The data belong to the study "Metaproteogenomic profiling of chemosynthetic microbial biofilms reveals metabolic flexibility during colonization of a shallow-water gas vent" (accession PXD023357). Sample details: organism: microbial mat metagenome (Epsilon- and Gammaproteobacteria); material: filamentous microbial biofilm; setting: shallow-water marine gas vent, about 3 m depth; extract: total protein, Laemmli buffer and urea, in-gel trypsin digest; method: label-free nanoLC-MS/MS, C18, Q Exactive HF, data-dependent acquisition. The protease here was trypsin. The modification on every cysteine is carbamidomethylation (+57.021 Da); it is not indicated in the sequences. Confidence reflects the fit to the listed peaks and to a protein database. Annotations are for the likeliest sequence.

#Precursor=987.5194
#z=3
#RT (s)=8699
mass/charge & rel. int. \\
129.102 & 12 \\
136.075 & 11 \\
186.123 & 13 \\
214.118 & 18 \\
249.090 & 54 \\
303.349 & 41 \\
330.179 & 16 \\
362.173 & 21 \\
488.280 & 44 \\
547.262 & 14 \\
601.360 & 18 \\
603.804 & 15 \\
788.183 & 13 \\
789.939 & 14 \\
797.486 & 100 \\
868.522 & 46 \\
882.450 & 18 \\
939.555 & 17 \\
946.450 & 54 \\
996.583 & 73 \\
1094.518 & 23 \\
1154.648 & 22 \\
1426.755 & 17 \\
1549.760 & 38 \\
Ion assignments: 488.280 [y5] | 601.360 [y6 +I] | 797.486 [y8 +PV] | 868.522 [y9 +A] | 939.555 [y10 +A] | 996.583 [y11 +G] | 1154.648 [y13 +GT] | 1426.755 [y17] | 249.090 [b2 +TM[Oxidation]] | 362.173 [b3 +L] | 946.450 [b9] | 129.102 [y1-H2O] | 789.939 [y19-H2O++] | 882.450 [b9-CH4SO]
Potential peptides:
* TM[Oxidation]LEGADLVFISAGLGGGTGTGAAPVIAQAAK (90%)
Theoretical neutral mass: 2959.5325 Da | Precursor error: +1.3 ppm | Explained intensity: 72% | Measured neutral mass: 2959.536 Da | Stretches of unproven order: T1-M2, E4-V9, F10-L15, G16-T19, G20-T21, P25-V26, A28-K32